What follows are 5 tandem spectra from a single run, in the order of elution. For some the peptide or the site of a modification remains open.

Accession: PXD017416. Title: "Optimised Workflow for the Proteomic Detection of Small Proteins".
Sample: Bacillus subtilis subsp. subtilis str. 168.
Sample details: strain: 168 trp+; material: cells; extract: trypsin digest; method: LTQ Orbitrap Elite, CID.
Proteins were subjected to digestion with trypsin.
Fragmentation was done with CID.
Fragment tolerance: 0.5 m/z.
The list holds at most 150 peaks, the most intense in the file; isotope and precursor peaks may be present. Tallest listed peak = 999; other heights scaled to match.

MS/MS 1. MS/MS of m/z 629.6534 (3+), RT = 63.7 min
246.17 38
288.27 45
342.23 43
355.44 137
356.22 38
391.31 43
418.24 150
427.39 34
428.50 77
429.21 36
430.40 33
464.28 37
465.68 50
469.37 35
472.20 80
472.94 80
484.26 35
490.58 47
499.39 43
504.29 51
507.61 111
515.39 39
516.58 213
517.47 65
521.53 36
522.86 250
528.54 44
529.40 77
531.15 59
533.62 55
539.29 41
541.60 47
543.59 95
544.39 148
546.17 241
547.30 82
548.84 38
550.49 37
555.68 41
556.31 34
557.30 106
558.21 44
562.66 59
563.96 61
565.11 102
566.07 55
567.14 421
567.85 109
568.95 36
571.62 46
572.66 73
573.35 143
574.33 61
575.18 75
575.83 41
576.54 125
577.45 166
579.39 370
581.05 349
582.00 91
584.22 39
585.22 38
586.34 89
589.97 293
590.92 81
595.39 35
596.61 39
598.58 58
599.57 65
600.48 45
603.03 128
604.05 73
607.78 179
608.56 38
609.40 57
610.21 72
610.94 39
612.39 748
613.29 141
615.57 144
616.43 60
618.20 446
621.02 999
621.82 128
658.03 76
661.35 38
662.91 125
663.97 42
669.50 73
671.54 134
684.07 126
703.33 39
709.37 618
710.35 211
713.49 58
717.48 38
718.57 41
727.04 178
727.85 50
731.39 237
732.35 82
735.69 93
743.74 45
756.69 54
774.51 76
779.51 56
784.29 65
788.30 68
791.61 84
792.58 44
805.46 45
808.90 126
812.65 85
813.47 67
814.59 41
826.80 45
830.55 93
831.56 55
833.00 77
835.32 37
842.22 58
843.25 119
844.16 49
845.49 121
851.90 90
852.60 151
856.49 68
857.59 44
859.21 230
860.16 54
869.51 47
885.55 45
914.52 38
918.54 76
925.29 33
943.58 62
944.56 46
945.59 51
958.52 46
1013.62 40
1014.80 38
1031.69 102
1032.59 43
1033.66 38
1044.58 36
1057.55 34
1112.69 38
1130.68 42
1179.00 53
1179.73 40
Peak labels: y3 +NER = 418.24, y4 +Q = 546.17, y5 +Y = 709.37, y5++ = 355.44, y11++ = 684.07, y14++ +QAH = 851.90, b6 = 618.20, b7 +V = 717.48, b8 +L = 830.55, b9++ +N = 472.94, b10 +S = 1031.69, b10++ = 516.58, b11++ +F = 589.97, b12++ +Y = 671.54, b13++ +Q = 735.69, b11-H2O++ = 581.05, y4 13C = 547.30, y5 13C = 710.35, b8 13C = 831.56, b10 13C = 1032.59
Best hit: ALQAHPVLNSFYQNER
Certainty: 0.98
Competing matches: n/a
Theoretical neutral mass: 1885.9435 Da | Organism: Bacillus subtilis

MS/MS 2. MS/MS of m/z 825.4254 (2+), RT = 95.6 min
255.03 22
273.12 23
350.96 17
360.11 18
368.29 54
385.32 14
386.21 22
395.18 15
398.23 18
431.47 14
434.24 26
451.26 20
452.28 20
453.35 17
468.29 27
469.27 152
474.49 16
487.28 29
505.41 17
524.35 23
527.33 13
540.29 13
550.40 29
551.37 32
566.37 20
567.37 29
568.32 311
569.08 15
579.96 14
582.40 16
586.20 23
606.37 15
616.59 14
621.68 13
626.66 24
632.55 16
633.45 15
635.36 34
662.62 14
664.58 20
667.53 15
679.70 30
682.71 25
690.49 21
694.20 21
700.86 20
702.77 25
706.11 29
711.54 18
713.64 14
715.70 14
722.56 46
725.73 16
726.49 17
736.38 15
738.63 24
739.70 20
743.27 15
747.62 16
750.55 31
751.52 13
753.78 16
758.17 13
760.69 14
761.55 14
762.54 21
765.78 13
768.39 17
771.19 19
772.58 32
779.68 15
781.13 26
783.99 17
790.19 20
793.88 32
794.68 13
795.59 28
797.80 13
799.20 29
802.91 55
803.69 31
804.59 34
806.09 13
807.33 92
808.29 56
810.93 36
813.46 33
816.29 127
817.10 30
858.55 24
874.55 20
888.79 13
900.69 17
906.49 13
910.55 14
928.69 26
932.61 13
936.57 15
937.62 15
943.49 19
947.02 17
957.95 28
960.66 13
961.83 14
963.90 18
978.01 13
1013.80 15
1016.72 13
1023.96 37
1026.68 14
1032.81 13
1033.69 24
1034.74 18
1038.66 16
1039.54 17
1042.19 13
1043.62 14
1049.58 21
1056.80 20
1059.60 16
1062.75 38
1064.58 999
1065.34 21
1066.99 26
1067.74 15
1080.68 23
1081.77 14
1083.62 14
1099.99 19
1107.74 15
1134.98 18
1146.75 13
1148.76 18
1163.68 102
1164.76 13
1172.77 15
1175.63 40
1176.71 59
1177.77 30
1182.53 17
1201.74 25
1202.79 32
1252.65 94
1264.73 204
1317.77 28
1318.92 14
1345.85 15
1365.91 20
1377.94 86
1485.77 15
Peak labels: y6 = 690.49, y7 +N = 804.59, y9 +PY = 1064.58, y10 +V = 1163.68, y11 +T = 1264.73, y12 +I = 1377.94, b2 +(cam)-NT = 273.12, b3 +I = 386.21, b4 +T = 487.28, b11 = 1317.77, b3-H2O = 368.29, b4-H2O = 469.27, b5-H2O = 568.32, precursor-H2O++ = 816.29, y10 13C = 1164.76, b11 13C = 1318.92
Best hit: (cam)-NTITVPYNDLESVK
Certainty: 0.70
Competing matches: n/a

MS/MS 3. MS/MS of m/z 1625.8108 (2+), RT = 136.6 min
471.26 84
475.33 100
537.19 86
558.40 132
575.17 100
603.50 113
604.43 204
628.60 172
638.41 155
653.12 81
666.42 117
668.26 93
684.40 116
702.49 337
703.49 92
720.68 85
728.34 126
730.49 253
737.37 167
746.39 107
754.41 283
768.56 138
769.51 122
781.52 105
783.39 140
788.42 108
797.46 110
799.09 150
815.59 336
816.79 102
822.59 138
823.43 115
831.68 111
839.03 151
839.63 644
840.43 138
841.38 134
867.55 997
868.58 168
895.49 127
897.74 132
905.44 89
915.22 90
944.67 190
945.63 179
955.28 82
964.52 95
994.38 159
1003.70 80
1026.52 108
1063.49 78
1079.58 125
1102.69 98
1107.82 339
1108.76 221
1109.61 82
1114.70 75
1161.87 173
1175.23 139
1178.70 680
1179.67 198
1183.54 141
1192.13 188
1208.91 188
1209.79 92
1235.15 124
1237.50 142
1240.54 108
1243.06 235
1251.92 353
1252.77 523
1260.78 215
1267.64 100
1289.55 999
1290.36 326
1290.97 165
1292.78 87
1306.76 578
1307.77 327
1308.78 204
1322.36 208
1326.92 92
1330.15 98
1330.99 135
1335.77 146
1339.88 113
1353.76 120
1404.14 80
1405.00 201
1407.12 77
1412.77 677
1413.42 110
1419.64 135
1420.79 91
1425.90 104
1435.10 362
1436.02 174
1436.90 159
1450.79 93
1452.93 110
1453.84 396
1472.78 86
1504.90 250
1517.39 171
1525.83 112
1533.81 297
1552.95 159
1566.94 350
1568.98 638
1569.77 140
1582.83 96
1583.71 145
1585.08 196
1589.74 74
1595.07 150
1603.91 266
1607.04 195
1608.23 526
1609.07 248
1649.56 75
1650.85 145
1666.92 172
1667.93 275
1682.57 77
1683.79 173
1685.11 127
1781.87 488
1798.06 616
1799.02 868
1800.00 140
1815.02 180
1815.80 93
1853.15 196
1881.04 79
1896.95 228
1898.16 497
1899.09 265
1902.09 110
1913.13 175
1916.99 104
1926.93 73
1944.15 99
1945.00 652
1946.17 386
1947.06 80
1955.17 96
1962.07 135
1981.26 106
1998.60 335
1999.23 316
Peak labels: y5 = 603.50, y6 +V = 702.49, y7 +I = 815.59, y8 +E = 944.67, y9 +Y = 1107.82, y10 +A = 1178.70, y11 +Q = 1306.76, y13 +FE = 1582.83, y14 +T = 1683.79, y15 +N = 1798.06, y16 +V = 1896.95, y18++ +C(cam)T = 1079.58, y20++ +PQ = 1192.13, y21++ +H = 1260.78, y22++ +G = 1289.55, y27++ = 1568.98, b7 = 730.49, b8 +H = 867.55, b11 +PQC(cam) = 1252.77, b12 +T = 1353.76, b13 +V = 1452.93, b14 +N = 1566.94, b15 +T = 1667.93, b16 +F = 1815.02, y14-NH3 = 1666.92, b12-H2O = 1335.77, b17-NH3 = 1926.93, a8 = 839.63, y6 13C = 703.49, y7 13C = 816.79, b8 13C = 868.58, y9 13C = 1108.76, y10 13C = 1179.67, y11 13C = 1307.77
Best hit: IALEFVGHPQC(cam)TVNTFEQAYEIVNTVNR via the M+1 peak
Certainty: 0.55
Competing matches: IALEFVGHPQC(cam)TVNTFEQ(deam)AYEIVNTVNR 0.30; IALEFVGHPQC(cam)TVN(deam)TFEQAYEIVNTVNR 0.10
The 1 Da shift has two readings: isotope or deamidation.
Organism: Bacillus subtilis

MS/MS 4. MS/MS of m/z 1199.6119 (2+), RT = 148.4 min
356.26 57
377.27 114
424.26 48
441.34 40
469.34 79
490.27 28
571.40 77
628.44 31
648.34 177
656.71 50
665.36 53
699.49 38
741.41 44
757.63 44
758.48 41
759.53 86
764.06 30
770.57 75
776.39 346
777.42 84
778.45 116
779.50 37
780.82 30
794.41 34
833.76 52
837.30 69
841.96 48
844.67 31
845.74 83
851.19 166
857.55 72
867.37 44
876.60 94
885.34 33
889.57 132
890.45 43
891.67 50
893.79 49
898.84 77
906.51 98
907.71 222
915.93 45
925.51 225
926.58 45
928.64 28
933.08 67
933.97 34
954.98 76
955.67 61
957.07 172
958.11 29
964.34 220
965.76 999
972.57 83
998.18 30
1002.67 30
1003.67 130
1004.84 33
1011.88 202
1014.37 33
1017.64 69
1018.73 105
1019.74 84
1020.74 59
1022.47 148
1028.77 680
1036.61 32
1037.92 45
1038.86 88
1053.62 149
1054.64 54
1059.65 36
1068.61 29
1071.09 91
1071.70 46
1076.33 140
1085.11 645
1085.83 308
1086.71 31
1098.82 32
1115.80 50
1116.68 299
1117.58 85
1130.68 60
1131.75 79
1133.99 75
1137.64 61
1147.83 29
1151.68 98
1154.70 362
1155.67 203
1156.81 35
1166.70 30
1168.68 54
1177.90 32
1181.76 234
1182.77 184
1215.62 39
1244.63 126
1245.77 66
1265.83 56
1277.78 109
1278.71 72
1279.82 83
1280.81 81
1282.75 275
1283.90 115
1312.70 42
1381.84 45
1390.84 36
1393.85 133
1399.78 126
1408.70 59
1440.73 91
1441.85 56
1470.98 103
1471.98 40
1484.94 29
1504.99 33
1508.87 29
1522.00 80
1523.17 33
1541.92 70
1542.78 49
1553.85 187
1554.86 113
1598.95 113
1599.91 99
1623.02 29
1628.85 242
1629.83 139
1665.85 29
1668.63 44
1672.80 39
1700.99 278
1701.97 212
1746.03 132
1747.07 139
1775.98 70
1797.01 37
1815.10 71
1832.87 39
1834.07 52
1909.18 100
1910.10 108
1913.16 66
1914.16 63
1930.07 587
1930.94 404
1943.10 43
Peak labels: y3 +FPN = 377.27, y4 +L = 490.27, y8 = 928.64, y10 +PE = 1154.70, y11 +K = 1282.75, y12 +V = 1381.84, y13 +C(cam) = 1541.92, y14 +S = 1628.85, y15 +F = 1775.98, y16 +G = 1832.87, y17 +P = 1930.07, y17++ = 965.76, b3 +LIE = 356.26, b4 +I = 469.34, b7 +PGF = 770.57, b8 +S = 857.55, b9 +C(cam) = 1017.64, b10 +V = 1116.68, b11 +K = 1244.63, b13 +PE = 1470.98, b15 +GA = 1598.95, b16 +F = 1746.03, b17 +Y = 1909.18, b19++ +LF = 1085.11, y10-NH3 = 1137.64, a4 = 441.34, b10 13C = 1117.58, y10 13C = 1155.67, b11 13C = 1245.77, y11 13C = 1283.90, b13 13C = 1471.98, y13 13C = 1542.78, b15 13C = 1599.91, y14 13C = 1629.83, b16 13C = 1747.07, y16 13C = 1834.07, b17 13C = 1910.10, y17 13C = 1930.94
Best hit: LIEIPGFSC(cam)VKPEGAFYLFPN
Certainty: 0.99
Competing matches: n/a
Theoretical neutral mass: 2397.2079 Da | Organism: Bacillus subtilis

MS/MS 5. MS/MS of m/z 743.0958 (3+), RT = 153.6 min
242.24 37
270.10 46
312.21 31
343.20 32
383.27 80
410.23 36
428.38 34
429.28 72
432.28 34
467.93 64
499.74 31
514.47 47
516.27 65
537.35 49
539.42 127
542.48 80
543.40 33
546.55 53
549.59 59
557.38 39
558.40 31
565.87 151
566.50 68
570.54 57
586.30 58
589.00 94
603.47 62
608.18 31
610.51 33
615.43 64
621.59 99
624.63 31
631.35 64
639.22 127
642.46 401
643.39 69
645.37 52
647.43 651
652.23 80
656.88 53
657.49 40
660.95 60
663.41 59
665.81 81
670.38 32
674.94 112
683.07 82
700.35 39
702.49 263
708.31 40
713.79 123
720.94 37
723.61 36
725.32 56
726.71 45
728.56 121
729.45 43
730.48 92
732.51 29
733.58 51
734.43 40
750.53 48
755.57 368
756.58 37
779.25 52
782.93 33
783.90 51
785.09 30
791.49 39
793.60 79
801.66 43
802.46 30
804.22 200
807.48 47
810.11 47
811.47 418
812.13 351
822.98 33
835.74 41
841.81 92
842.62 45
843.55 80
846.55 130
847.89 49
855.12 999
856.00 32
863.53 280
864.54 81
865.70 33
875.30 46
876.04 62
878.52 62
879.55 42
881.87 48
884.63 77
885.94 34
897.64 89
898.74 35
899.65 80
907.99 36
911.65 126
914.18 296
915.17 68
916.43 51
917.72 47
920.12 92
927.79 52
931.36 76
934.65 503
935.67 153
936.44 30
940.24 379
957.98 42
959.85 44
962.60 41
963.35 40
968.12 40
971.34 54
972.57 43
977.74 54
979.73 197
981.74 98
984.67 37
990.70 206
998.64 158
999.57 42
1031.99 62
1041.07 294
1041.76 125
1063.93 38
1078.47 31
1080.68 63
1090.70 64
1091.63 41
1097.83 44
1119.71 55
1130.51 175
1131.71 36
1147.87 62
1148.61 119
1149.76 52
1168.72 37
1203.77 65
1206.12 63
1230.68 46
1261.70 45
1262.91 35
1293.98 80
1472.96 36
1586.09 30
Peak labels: y4 = 432.28, y6 +PI = 642.46, y7 +L = 755.57, y8 +E = 884.63, y9 +N = 998.64, y12++ +PVV = 647.43, y13++ +A = 683.07, y16++ +GFL = 841.81, y18++ +IY = 979.73, b3 +(cam)-LVI = 383.27, b5 +YG = 603.47, b6 +F = 750.53, b7 +L = 863.53, b8 +A = 934.65, b10++ +PV = 565.87, b13 +VNE = 1472.96, b19++ = 1041.07, y14-H2O++ = 730.48, y15-H2O++ = 804.22, y17-H2O++ = 914.18, b6-H2O = 732.51, b7-NH3 = 846.55, a2 = 242.24, y6 13C = 643.39, y7 13C = 756.58, b7 13C = 864.54, b8 13C = 935.67, y9 13C = 999.57
Best hit: (cam)-LVIYGFLAPVVNELPIEGVK
Certainty: 0.60
Competing matches: n/a